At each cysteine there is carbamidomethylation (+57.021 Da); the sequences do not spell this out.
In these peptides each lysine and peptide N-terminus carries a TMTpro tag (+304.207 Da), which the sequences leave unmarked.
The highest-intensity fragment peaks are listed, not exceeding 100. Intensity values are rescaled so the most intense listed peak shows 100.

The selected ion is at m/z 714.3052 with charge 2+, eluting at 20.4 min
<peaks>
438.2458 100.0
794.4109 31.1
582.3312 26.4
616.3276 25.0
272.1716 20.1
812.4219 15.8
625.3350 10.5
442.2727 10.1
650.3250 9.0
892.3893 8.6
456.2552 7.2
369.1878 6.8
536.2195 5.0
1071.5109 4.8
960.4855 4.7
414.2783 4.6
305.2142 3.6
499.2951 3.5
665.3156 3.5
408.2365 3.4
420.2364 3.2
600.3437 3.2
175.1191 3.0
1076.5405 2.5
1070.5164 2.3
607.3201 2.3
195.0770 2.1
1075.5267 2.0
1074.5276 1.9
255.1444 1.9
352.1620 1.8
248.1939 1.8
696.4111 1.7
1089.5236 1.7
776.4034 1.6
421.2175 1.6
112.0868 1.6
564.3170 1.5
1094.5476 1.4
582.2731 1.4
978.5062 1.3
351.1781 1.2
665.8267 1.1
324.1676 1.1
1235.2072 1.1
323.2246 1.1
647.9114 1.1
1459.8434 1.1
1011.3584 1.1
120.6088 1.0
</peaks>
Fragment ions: 438.2458: y4-H3PO4, 794.4109: b5-H3PO4, 582.3312: b3-H3PO4, 272.1716: y2, 442.2727: b1, 650.3250: y6-H3PO4, 892.3893: b5, 536.2195: y4, 414.2783: a1, 305.2142: intact tag, 499.2951: b2, 665.3156: parent-H3PO4^2, 175.1191: y1, 255.1444: y2-NH3, 112.0868: imm. R-NH3
Peptide call: HGT[Phospho]PDPS[Phospho]PR
Probability correct: 99%
Also possible: n/a
Calculated monoisotopic mass: 1426.5968 Da | Precursor mass error: -0.7 ppm | Cleavages seen: 5 of 8 | Residues whose order the peaks leave open: T3-D5, P6-S7

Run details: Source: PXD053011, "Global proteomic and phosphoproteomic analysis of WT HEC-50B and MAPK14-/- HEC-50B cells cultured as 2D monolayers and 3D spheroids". Organism(s): Homo sapiens. Sample conditions: strain: HEC-50B; material: cells; time: 12 days culture; extract: phosphopeptides (Fe-NTA enrichment); mixed conditions: wild type and MAPK14 knockout, 2D monolayer and 3D spheroid; fraction: 2. The protease here was trypsin. Recorded with HCD fragmentation (instrument: Orbitrap Exploris 480).